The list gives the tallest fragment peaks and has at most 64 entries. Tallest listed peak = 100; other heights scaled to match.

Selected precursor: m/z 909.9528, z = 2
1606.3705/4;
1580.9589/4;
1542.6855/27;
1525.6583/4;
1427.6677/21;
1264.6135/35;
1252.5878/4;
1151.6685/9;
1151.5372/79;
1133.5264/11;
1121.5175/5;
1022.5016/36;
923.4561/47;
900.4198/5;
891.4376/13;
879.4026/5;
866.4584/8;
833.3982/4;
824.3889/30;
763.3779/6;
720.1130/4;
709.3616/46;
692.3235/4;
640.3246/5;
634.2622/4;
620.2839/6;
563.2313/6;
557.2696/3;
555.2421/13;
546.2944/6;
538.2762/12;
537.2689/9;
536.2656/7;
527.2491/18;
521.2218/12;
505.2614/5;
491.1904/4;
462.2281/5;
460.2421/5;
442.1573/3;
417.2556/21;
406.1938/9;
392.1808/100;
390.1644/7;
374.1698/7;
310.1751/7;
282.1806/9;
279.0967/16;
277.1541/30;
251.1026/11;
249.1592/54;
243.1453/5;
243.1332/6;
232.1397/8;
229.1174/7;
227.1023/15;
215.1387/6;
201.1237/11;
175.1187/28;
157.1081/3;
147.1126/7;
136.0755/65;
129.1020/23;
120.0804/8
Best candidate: YLDYIEVVDYEGKGR (confident)
Modified residues: none
Molecular formula: C83H123N19O27
Calculated mass: 1817.8836 Da
Precursor error: +4.1 ppm
Cleavages seen: 10 of 14
Protein: Prolow-density lipoprotein receptor-related protein 1 (LRP1, Q07954)
Position in protein: 387-401
Precursor neutral mass: 1817.891 Da
Matched peaks: 392.1808 is b3, 136.0755 is immonium Y, 249.1592 is a2, 923.4561 is y8, 709.3616 is y6, 277.1541 is b2, 824.3889 is y7, 175.1187 is y1, 417.2556 is y4, 527.2491 is a4, 279.0967 is internal DY, 555.2421 is b4, 521.2218 is internal DYIE, 251.1026 is internal DY-CO, 201.1237 is internal LD-CO, 406.1938 is internal YIE, 232.1397 is y2, 374.1698 is b3-H2O, 229.1174 is internal LD, 243.1332 is internal IE, 215.1387 is internal IE-CO, 546.2944 is y5, 243.1453 is internal GKG, 462.2281 is y8 2+, 505.2614 is internal LDYI, 157.1081 is y1-H2O

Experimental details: The sample derives from Homo sapiens. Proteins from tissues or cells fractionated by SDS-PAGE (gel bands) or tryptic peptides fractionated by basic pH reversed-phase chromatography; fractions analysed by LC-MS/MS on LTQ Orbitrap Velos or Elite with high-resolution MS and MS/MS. Conditions of this sample: clinical group: histologically normal; time: fetal; material: liver; extract: basic reversed-phase peptide fractionation; method: basic reversed-phase fractionation, LTQ Orbitrap Elite; fraction: 07. Which fragmentation method? HCD.